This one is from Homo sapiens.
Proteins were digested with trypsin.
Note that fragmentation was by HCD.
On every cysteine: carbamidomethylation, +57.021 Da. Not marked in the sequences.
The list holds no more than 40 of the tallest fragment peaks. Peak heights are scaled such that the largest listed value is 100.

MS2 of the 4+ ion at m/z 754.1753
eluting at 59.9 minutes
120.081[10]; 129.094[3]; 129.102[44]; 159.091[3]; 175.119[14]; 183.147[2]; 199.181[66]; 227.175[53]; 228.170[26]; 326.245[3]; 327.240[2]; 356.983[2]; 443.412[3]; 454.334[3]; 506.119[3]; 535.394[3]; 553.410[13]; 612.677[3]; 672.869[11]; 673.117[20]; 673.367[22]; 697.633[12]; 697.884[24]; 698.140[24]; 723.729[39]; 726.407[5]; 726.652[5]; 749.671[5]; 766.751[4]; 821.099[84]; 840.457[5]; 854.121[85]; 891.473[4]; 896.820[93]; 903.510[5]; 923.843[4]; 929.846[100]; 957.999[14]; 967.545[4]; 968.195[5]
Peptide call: LIVKVYEVRSFGQVVSFSTLIMWRR
How sure: 90%
PTMs: none; Molecular formula: C141H225N37O34S; Calculated mass: 3012.6735 Da; Precursor error: -0.5 ppm; Explained intensity: 88%; Observed mass: 3012.672 Da
Labelled peaks: 929.85: y23³⁺; 896.82: y22³⁺; 854.12: y21³⁺; 821.10: y20³⁺; 199.18: a2; 227.18: b2; 723.73: y18³⁺; 228.17: internal VK; 698.14: y23⁴⁺+2i; 697.88: y23⁴⁺+i; 673.37: y22⁴⁺+2i; 673.12: y22⁴⁺+i; 175.12: y1; 553.41: b5; 697.63: y23⁴⁺; 672.87: y22⁴⁺; 120.08: F immonium; 749.67: prec-H2O⁴⁺; 840.46: y14²⁺; 967.55: y24³⁺; 766.75: y19³⁺; 535.39: b5-H2O; 159.09: W immonium; 326.25: b3; 454.33: b4; 327.24: internal VKV